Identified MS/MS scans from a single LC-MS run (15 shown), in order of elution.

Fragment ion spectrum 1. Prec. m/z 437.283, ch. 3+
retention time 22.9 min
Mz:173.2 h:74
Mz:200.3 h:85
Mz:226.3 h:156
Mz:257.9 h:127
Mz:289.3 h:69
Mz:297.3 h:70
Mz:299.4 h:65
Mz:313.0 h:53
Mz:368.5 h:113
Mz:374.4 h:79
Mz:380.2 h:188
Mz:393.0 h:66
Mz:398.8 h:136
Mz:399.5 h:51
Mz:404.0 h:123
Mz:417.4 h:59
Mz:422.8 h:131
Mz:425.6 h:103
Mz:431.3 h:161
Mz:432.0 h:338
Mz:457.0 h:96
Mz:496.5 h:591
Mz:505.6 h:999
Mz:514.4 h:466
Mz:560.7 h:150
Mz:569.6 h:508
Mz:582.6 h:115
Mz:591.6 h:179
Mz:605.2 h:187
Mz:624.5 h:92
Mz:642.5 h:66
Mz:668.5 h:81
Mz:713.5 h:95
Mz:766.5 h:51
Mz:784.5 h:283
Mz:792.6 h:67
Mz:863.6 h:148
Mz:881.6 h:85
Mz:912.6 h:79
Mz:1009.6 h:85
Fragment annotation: b2 = 173.2, y5^2 = 257.9, y3 = 289.3, b6^2 = 299.4, b4-H2O or y11^3 = 380.2, y8^2 = 393.0, b8^2 = 398.8, y12^3 = 404.0, y4 = 417.4, precursor-H2O^3 = 431.3, y9^2 = 457.0, y5-H2O or y10-H2O^2 = 496.5, y10^2 = 505.6, y5 = 514.4, y11^2 = 569.6, b12^2 = 582.6, y12^2 = 605.2, y6 = 642.5, b7 = 668.5, y7 = 713.5, y8 = 784.5, y9 = 912.6, y10 = 1009.6
Matches:
1. TAKPKAAKPKAAK, probability 99%
Protein match: Histone H1.4 (H1-4, A0A6J0T843)
Residues: 194-206

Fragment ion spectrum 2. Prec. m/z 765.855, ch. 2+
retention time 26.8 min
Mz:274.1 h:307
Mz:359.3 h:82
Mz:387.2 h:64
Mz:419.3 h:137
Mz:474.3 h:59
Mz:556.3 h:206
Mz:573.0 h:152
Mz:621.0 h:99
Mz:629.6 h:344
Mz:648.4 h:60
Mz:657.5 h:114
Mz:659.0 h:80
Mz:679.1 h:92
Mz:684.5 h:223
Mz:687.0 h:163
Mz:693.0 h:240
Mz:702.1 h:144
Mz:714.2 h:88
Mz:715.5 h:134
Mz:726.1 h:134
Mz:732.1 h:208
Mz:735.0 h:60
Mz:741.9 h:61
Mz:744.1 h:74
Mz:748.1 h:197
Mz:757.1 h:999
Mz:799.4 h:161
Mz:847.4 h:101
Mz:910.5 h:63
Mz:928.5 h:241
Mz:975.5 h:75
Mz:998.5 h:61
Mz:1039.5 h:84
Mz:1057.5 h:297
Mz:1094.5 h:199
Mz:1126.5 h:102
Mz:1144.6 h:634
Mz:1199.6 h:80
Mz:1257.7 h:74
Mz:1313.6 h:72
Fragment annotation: b3 = 274.1, a4 = 359.3, b4 = 387.2, y4 = 419.3, b5 = 474.3, y5 = 556.3, y10^2 = 573.0, y11^2 = 629.6, b12-H2O^2 = 648.4, b12^2 = 657.5, y6 = 684.5, y12^2 = 687.0, b13^2 = 693.0, b7-H2O = 714.2, y13^2 = 715.5, precursor-H2O^2 = 757.1, y7 = 799.4, b8 = 847.4, y8-H2O = 910.5, y8 = 928.5, b9 = 975.5, y9-H2O = 1039.5, y9 = 1057.5, b10-H2O = 1094.5, y10-H2O = 1126.5, y10 = 1144.6, b11 = 1199.6, y11 = 1257.7, b12 = 1313.6
Matches:
1. TGDLSEEDKHSNAK, probability 99%
Protein match: Plastin-3 (PLS3, A0ABM5EWJ3)
Residues: 572-585

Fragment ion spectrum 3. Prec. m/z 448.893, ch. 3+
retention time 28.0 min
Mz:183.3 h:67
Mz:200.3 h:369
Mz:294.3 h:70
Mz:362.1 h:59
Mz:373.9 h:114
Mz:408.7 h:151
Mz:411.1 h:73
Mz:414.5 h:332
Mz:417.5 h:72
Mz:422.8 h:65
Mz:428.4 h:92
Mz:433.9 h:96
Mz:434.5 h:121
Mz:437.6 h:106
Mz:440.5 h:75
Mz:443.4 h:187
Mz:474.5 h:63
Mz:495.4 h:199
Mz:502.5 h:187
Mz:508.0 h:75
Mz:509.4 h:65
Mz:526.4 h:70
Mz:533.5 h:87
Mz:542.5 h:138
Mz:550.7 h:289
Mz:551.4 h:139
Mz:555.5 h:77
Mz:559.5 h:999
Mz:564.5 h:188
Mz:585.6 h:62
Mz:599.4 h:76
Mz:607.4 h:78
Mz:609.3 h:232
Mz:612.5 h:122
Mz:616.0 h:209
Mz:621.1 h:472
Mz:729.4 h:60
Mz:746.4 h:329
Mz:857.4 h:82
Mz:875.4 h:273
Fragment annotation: a2 = 200.3, y2 = 294.3, y6^2 = 373.9, y10^3 = 411.1, y4 = 495.4, y8^2 = 502.5, b9^2 = 526.4, y9^2 = 559.5, b5 = 599.4, y5 = 609.3, y10^2 = 616.0, y6-NH3 = 729.4, y6 = 746.4, y7-H2O = 857.4, y7 = 875.4
Matches:
1. NINKEHNSNFK, probability 99%
Protein match: Beta-sarcoglycan (SGCB, A0A6J0TPS2)
Residues: 33-43

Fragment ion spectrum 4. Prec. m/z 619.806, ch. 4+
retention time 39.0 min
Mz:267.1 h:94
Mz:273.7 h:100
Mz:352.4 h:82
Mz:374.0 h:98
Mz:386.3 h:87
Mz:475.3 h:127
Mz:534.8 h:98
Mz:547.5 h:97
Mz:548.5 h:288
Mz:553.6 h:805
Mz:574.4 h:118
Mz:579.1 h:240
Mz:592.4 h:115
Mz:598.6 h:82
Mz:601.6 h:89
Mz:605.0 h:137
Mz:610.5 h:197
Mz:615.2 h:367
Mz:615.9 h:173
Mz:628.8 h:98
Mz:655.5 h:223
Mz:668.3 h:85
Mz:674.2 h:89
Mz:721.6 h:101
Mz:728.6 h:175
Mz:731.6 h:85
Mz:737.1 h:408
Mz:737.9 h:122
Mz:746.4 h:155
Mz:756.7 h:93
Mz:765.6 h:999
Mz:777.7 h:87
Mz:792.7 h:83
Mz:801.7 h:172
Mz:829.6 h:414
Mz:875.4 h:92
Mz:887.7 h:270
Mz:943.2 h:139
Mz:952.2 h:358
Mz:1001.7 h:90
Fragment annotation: b2 = 267.1, b6^2 = 352.4, y6^2 = 374.0, b3-H2O = 386.3, b4 = 475.3, b5 = 574.4, y5-NH3 or y15^3 = 592.4, y10^2 = 615.2, y17^3 = 668.3, y12^2 = 721.6, y6 = 746.4, b20^3 = 777.7, y13^2 = 801.7, b8 = 875.4, y15^2 = 887.7, y16^2 = 952.2, y17^2 = 1001.7
Matches:
1. HEHAVEGDC(cam)NVKLLKHEGEFK, probability 99%
Protein match: Alpha-2-HS-glycoprotein (AHSG, A0A6J0V3W9)
Residues: 107-127

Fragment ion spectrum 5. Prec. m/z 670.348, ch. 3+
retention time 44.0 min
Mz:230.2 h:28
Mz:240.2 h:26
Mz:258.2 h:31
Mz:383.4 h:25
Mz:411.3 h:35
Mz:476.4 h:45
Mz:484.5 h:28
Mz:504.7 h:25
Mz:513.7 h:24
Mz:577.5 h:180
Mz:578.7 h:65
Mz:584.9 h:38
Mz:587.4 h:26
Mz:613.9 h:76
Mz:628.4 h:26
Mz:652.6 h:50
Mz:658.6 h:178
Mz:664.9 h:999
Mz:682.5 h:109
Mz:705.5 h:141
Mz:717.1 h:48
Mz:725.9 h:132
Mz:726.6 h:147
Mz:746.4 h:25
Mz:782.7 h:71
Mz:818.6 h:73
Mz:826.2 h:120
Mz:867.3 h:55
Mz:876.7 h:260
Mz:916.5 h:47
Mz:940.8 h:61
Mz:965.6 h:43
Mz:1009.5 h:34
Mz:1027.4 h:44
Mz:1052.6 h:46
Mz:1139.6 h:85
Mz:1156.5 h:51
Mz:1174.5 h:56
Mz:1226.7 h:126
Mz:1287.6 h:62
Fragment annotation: a2 = 230.2, b2-H2O = 240.2, b2 = 258.2, y4 = 476.4, y5 = 577.5, b11-H2O^2 = 587.4, y11^2 = 613.9, y12^2 = 682.5, y6 = 705.5, y13^2 = 725.9, y14^2 = 782.7, y7 = 818.6, y15^2 = 826.2, y16^2 = 876.7, y8 = 965.6, b10-NH3 = 1027.4, y9 = 1052.6, y10 = 1139.6, b11-NH3 = 1174.5, y11 = 1226.7, b12-NH3 = 1287.6
Matches:
1. QETSISHSSSFLKTTSIR, probability 99%
Protein match: LIM domain-binding protein 3 isoform X1 (LDB3, A0A6J0ULN4)
Residues: 148-165

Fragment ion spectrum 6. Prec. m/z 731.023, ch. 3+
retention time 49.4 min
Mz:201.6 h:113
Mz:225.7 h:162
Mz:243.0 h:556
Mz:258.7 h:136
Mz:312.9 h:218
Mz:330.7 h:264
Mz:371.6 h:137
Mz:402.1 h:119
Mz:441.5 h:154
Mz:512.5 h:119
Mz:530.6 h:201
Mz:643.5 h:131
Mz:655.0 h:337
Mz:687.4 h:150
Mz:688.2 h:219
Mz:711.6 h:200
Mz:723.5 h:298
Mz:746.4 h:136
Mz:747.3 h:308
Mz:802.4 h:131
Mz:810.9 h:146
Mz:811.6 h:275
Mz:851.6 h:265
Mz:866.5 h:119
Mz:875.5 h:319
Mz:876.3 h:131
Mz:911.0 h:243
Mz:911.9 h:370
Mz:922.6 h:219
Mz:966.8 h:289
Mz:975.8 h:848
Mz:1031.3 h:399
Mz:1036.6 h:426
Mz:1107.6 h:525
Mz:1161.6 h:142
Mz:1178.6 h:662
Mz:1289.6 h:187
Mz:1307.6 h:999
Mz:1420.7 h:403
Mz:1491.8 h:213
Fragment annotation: y6 = 723.5, y14^2 = 746.4, y15^2 = 810.9, y7 = 851.6, b8-H2O or y16-H2O^2 = 866.5, y16^2 = 875.5, y17^2 = 911.0, y8 = 922.6, y18-H2O^2 = 966.8, y18^2 = 975.8, y9 = 1036.6, y10 = 1107.6, y11-NH3 = 1161.6, y11 = 1178.6, y12-H2O = 1289.6, y12 = 1307.6, y13 = 1420.7, y14 = 1491.8
Matches:
1. LQEAEEAIEAANAKC(cam)SSLEK, probability 99%
Protein match: Myosin-15 isoform X1 (MYH15, A0ABM5FX89)
Residues: 1397-1416

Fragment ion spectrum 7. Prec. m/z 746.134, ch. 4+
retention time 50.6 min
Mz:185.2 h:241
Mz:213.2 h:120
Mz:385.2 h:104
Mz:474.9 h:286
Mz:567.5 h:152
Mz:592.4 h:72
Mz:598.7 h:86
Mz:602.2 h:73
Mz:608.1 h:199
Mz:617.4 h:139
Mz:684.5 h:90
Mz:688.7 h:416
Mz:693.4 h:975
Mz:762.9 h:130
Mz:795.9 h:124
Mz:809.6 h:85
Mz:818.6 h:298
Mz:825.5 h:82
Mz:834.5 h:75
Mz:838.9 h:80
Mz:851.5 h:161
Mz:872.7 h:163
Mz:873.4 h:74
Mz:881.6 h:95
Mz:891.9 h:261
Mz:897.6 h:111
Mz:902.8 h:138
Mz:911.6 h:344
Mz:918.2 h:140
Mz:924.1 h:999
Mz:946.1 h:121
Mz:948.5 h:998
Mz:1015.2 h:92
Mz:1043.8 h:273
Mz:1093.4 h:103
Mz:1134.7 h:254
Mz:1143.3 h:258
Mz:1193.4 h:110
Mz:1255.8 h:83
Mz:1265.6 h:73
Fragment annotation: a2 = 185.2, b2 = 213.2, y10^2 = 474.9, y7 = 617.4, y14^2 or y8 = 688.7, y22^3 = 762.9, y23^3 = 795.9, y9-NH3 = 834.5, y24^3 = 838.9, y9 = 851.5, y25^3 = 872.7, y27^3 = 924.1, y10 = 948.5, y19^2 = 1015.2, y20^2 = 1043.8, y21^2 = 1093.4, y11 = 1134.7, y23^2 = 1193.4
Matches:
1. VLPGTEVTVGHEEEQGGKWPYAGTAGAIK, probability 99%
Protein match: Glutamine amidotransferase-like class 1 domain-containing protein 3, mitochondrial (GATD3, A0ABM5FY16)
Residues: 184-212

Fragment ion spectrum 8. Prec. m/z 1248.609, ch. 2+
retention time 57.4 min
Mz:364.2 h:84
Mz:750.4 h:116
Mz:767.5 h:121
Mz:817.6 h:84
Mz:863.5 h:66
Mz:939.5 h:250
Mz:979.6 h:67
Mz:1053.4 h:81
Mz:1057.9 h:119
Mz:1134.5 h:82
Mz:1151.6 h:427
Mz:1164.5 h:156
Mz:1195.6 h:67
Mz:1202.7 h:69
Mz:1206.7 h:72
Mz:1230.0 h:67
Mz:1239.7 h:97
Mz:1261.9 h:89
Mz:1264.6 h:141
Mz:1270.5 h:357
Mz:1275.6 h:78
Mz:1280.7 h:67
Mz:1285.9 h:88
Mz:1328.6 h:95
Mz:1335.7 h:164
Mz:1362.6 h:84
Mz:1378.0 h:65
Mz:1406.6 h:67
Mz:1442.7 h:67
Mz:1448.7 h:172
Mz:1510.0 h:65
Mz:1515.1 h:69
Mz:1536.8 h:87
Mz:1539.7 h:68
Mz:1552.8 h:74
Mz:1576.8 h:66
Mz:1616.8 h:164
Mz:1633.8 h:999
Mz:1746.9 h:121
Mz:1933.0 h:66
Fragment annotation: b3 = 364.2, b7 = 750.4, y6 = 767.5, y15^2 = 817.6, b8 = 863.5, y8 = 939.5, y10-NH3 = 1134.5, y10 = 1151.6, precursor-H2O^2 = 1239.7, y11 = 1264.6, b13-NH3 = 1328.6, y12 = 1335.7, b14 = 1442.7, y14 = 1536.8, b15-H2O = 1539.7, y15-NH3 = 1616.8, y15 = 1633.8, y16 = 1746.9, y18 = 1933.0
Matches:
1. SFEISGEIPSNALPDGDFKMSVR, probability 99%
Protein match: Complement C4-B-like (LOC110089773, A0ABM5FGV4)
Residues: 945-967

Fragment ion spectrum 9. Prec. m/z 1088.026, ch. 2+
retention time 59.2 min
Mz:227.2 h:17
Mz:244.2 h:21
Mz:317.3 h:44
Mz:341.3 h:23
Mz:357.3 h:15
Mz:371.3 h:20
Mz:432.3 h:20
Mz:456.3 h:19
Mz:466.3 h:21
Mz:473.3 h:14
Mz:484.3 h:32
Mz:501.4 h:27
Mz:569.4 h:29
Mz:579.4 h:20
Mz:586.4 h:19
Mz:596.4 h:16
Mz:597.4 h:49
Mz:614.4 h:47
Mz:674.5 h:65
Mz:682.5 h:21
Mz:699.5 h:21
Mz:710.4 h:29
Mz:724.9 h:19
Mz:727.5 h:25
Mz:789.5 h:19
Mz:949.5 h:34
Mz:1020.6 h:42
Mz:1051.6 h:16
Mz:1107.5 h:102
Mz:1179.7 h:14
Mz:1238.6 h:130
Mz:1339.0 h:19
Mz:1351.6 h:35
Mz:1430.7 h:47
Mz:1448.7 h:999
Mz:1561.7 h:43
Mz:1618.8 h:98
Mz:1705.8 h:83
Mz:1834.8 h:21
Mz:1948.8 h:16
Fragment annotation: b2 = 227.2, y3 = 317.3, b3 = 341.3, y4 = 432.3, a6 = 586.4, b6-H2O = 596.4, b6-NH3 = 597.4, b6 = 614.4, y6 = 674.5, a7 = 699.5, b7-NH3 = 710.4, b7 = 727.5, y7 = 789.5, y8 = 949.5, y9 = 1020.6, b10-NH3 = 1051.6, y10 = 1107.5, y11 = 1238.6, y12 = 1351.6, y13-H2O = 1430.7, y13 = 1448.7, y14 = 1561.7, y15 = 1618.8, y16 = 1705.8, y17 = 1834.8
Matches:
1. ILNESGLPIMSAC(cam)DLEDAAR, probability 99%
Protein match: Succinate--CoA ligase [GDP-forming] subunit beta, mitochondrial (SUCLG2, A0A6J0UGX2)
Residues: 406-425

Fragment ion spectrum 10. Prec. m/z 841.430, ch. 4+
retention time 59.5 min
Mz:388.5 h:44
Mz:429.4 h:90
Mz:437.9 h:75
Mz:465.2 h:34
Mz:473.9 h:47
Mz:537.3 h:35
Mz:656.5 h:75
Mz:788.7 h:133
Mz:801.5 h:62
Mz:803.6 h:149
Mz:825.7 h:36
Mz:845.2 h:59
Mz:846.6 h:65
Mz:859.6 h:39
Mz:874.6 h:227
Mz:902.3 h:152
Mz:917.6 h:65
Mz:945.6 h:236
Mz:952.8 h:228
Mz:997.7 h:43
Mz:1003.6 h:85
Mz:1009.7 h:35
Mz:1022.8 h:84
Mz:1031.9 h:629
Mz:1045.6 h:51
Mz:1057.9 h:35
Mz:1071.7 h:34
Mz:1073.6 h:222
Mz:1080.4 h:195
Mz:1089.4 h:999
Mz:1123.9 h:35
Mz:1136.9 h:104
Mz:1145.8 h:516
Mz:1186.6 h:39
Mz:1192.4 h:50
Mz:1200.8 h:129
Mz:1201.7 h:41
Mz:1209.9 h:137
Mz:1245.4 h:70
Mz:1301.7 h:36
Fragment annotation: b8^2 = 437.9, b6 = 656.5, y13^2 = 788.7, b7 = 803.6, y14^2 = 845.2, a8 = 846.6, y7 = 859.6, b8 = 874.6, y15^2 = 902.3, a9 = 917.6, b9 = 945.6, y16^2 = 952.8, y8-H2O = 997.7, y18-H2O^2 = 1022.8, y18^2 = 1031.9, a10 = 1045.6, b10 = 1073.6, y19^2 = 1089.4, y20^2 = 1145.8, b11 = 1186.6, y21-H2O^2 = 1200.8, y21^2 = 1209.9, y22^2 = 1245.4, b12 = 1301.7
Matches:
1. NTVRNAFAAQLDGTTNIC(cam)ETIGRHILTYGR, probability 99%
Protein match: Cytochrome b-c1 complex subunit 1, mitochondrial (UQCRC1, A0A6J0TZD8)
Residues: 394-423

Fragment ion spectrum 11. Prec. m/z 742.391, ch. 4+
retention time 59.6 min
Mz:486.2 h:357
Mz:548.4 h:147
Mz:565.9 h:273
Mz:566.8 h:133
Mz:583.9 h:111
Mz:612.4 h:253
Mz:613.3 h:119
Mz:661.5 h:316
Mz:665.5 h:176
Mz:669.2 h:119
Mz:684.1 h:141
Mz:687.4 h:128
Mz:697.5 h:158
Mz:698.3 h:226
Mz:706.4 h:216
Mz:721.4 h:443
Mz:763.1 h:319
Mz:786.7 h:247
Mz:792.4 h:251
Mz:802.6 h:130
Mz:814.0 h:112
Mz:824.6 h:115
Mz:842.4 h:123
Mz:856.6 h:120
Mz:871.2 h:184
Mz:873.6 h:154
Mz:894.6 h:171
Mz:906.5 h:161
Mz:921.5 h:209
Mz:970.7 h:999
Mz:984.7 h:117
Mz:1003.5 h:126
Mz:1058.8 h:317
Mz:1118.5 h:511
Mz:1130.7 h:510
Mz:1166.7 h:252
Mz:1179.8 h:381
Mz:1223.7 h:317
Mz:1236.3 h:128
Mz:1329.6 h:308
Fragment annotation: y9^2 = 486.2, y11^2 = 583.9, y12^2 = 612.4, b12^2 = 665.5, y13^2 or b6-H2O = 669.2, b6 = 687.4, y14^2 = 697.5, y15^2 = 763.1, y7 = 802.6, y8-NH3 = 856.6, y8 = 873.6, y9 = 970.7, b9 = 1003.5, b10 = 1118.5, b22-H2O^2 = 1130.7, y11 = 1166.7, y12 = 1223.7, b12 = 1329.6
Matches:
1. IVSYHSVGC(cam)DPNIMGIGPVPAITEALKK, probability 90%
Protein match: 3-ketoacyl-CoA thiolase, mitochondrial (ACAA2, A0A6J0VCB2)
Residues: 279-306

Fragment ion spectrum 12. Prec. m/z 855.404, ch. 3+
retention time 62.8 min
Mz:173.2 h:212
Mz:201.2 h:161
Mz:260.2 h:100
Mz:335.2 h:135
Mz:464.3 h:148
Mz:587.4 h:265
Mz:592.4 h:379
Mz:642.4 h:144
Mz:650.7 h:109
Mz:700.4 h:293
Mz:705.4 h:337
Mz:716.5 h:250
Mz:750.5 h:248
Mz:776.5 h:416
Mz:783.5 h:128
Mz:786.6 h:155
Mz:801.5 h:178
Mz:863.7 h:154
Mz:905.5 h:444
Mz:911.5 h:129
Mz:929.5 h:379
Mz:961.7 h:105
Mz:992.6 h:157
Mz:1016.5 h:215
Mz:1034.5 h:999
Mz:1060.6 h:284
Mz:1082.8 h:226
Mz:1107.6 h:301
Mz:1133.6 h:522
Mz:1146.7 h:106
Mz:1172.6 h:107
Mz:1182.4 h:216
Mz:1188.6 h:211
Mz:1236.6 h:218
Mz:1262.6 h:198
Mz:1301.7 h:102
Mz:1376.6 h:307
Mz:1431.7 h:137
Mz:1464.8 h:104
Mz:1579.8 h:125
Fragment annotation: y2 = 335.2, y3 = 464.3, b5 = 587.4, y4 = 592.4, b6 = 700.4, y5 = 705.4, b12^2 = 716.5, y6 = 776.5, b7-H2O = 783.5, b7 = 801.5, y7 = 905.5, b8-H2O = 911.5, b8 = 929.5, y8-H2O = 1016.5, y8 = 1034.5, b9 = 1060.6, y9 = 1133.6, b10 = 1188.6, y10 = 1262.6, y11 = 1376.6, b12 = 1431.7
Matches:
1. KLETDITQMQNEVEEAIQEC(cam)R, probability 99%
Protein match: Myosin-15 isoform X1 (MYH15, A0ABM5FX89)
Residues: 1729-1749

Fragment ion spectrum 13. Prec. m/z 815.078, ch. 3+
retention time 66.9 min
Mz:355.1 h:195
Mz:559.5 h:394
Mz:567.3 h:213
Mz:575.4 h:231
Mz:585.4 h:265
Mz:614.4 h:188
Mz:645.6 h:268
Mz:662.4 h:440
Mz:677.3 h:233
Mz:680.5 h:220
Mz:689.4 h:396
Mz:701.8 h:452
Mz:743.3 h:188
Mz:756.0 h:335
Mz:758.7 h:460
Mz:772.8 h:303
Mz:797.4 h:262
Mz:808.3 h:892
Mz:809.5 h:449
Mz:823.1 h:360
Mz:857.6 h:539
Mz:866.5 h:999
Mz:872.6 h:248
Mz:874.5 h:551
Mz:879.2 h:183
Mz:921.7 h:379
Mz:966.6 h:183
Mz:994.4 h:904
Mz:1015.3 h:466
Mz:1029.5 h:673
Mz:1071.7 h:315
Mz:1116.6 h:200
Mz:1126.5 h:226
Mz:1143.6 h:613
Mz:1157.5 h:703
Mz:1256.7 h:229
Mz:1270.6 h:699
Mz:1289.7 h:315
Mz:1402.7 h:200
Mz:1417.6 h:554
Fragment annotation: b6-H2O = 567.3, y5 = 575.4, b6 = 585.4, y6 = 662.4, b7-H2O = 680.5, y8 = 866.5, b9 = 872.6, y9 = 1029.5, b11 = 1116.6, y10 = 1143.6, y11 = 1256.7
Matches:
1. TVDIGVISSEDALNYGFSGVMLR, probability 90%
Protein match: NADH dehydrogenase [ubiquinone] iron-sulfur protein 2, mitochondrial (NDUFS2, A0A6J0TWV7)
Residues: 282-304

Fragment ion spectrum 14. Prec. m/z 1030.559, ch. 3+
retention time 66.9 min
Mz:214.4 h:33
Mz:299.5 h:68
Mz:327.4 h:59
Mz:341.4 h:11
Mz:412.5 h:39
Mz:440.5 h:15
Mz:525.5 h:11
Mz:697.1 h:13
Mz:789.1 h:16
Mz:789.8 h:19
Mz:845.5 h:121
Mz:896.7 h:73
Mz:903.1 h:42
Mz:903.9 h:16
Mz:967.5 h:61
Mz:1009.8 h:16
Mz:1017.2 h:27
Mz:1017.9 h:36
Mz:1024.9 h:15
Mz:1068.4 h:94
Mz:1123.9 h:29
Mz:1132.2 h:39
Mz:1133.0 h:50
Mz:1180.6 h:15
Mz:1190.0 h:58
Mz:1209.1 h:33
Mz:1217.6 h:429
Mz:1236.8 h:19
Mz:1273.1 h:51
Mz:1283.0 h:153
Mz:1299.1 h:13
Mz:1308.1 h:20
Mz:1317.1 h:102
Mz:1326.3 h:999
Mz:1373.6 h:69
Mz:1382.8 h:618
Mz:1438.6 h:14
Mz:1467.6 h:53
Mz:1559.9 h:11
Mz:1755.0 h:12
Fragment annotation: b3 = 214.4, a4 = 299.5, b4 = 327.4, a5 = 412.5, b5 = 440.5, y15^2 = 845.5, y8 = 896.7, y16^2 = 903.1, y17^2 = 967.5, y9 = 1009.8, y18^2 = 1017.2, y10 = 1123.9, y20^2 = 1132.2, y22-H2O^2 = 1209.1, y22^2 = 1217.6, y24-H2O^2 = 1317.1, y25-H2O^2 = 1373.6, y27^2 = 1467.6
Matches:
1. GVGIISEGNETVEDIALRLNIPVSQVNPR, probability 99%
Protein match: Sodium/potassium-transporting ATPase subunit alpha (ATP1A1, A0ABM5FQV5)
Residues: 629-657

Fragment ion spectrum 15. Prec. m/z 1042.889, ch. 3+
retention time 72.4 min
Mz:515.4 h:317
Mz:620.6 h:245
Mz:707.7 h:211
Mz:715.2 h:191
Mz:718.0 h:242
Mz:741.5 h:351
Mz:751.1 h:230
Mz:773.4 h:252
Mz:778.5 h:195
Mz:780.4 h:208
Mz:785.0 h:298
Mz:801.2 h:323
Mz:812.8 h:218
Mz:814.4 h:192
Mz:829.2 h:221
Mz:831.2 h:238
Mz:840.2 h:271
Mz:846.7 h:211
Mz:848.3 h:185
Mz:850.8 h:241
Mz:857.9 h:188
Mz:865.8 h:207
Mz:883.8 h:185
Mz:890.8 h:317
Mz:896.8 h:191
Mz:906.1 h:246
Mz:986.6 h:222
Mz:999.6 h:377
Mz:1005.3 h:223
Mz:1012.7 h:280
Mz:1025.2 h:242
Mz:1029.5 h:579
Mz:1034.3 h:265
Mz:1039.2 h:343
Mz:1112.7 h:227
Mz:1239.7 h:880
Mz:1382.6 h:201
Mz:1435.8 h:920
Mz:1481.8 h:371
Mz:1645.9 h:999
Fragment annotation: y9^2 = 515.4, y11^2 = 620.6, b14^2 = 741.5, b7 = 814.4, b16^2 = 846.7, b9 = 999.6, y9 = 1029.5, b10 = 1112.7, y11 = 1239.7, y13 = 1435.8, b14 = 1481.8, y15 = 1645.9
Matches:
1. YSHLVDVGQIGVNVPIPVPLPMFSFTGSR, probability 90%
Protein match: methylmalonate-semialdehyde dehydrogenase (CoA acylating) (ALDH6A1, A0A6J0UXF8)
Residues: 462-490

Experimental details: The specimen is from Pogona vitticeps. Peptides were produced with trypsin as the protease. The instrument in this experiment was Orbitrap Fusion Lumos. Fragment masses are of low resolution, good to about 0.5 m/z.